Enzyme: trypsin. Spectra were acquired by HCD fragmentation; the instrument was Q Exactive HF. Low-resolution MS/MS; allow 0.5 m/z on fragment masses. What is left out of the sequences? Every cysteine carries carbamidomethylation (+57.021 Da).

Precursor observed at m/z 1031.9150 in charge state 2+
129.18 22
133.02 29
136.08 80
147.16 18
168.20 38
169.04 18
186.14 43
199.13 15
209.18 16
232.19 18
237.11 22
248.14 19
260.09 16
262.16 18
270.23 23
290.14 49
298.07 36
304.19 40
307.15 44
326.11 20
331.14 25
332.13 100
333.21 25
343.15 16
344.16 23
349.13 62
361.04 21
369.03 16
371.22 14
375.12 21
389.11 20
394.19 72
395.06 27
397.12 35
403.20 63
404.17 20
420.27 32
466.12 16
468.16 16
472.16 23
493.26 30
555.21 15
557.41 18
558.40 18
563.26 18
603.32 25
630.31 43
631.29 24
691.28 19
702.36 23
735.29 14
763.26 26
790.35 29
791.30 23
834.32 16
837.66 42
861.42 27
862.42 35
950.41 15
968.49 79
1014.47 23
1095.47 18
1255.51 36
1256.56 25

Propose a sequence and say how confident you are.
1. QGYACEVCSFACHVSCK (0.99)

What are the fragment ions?
b3-NH3 332.13
immonium Y 136.08
y3 394.19
b4-NH3 403.20
b3 349.13
y2-NH3 290.14
y2 307.15
y5 630.31
b2 186.14
y10 1255.51
b4 420.27
y4 493.26
y6 or b7-H2O 790.35
y7 861.42
y3 iso1 395.06
y10 iso1 1256.56
b3-H2O 331.14
y5 iso1 631.29
y1-H2O 129.18
b4-NH3 iso1 404.17
b6-H2O 691.28
y1 147.16
y9 1095.47
b5-NH3 563.26
b8-H2O 950.41

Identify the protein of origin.
Serine/threonine-protein kinase MRCK beta (CDC42BPB, Q9Y5S2), residues 1052 to 1068.